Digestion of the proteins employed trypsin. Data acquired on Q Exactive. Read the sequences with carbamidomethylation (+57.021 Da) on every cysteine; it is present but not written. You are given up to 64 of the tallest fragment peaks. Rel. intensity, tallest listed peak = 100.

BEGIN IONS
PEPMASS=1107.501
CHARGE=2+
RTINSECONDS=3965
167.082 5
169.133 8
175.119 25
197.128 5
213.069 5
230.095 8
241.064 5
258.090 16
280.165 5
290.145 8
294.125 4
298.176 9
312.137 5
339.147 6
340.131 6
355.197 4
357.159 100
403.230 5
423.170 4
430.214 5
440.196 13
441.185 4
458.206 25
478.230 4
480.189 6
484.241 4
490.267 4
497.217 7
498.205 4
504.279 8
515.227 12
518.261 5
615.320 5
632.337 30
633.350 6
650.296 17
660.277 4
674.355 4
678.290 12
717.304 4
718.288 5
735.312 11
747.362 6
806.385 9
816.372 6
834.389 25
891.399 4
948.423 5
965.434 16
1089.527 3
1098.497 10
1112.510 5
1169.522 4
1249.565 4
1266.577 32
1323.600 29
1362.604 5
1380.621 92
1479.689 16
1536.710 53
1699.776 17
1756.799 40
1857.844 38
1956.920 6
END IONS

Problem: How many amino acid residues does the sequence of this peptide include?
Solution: Number of residues: 21.

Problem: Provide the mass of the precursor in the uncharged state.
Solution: By the relation M = (m/z − 1.00728) × 2, M is 2212.987 Da.

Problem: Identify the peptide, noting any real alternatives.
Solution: CPVTGYGVGGPGFMSDQTLDR
Posterior probability: 0.99

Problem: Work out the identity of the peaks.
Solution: 175.119 is y(1) +R, 290.145 is y(2) +D, 403.230 is y(3) +L, 504.279 is y(4) +T, 632.337 is y(5) +Q, 747.362 is y(6) +D, 965.434 is y(8) +MS, 1112.510 is y(9) +F, 1169.522 is y(10) +G, 1266.577 is y(11) +P, 1323.600 is y(12) +G, 1479.689 is y(14) +VG, 1536.710 is y(15) +G, 1699.776 is y(16) +Y, 1756.799 is y(17) +G, 1857.844 is y(18) +T, 1956.920 is y(19) +V, 258.090 is b(2) +CP, 357.159 is b(3) +V, 458.206 is b(4) +T, 515.227 is b(5) +G, 678.290 is b(6) +Y, 735.312 is b(7) +G, 891.399 is b(9) +VG, 948.423 is b(10) +G, 1249.565 is b(13) +PGF, 339.147 is b(3)-18, 440.196 is b(4)-18, 497.217 is b(5)-18, 660.277 is b(6)-18, 717.304 is b(7)-18, 816.372 is b(8)-18, 1362.604 is b(14)-18, 230.095 is a(2), 430.214 is a(4), 650.296 is a(6), 1098.497 is prec-18^2, 169.133 is int(PV-28), 197.128 is int(PV), 280.165 is int(PVT-18), 298.176 is int(PVT), 355.197 is int(PVTG), 423.170 is int(GFMS), 518.261 is int(PVTGY)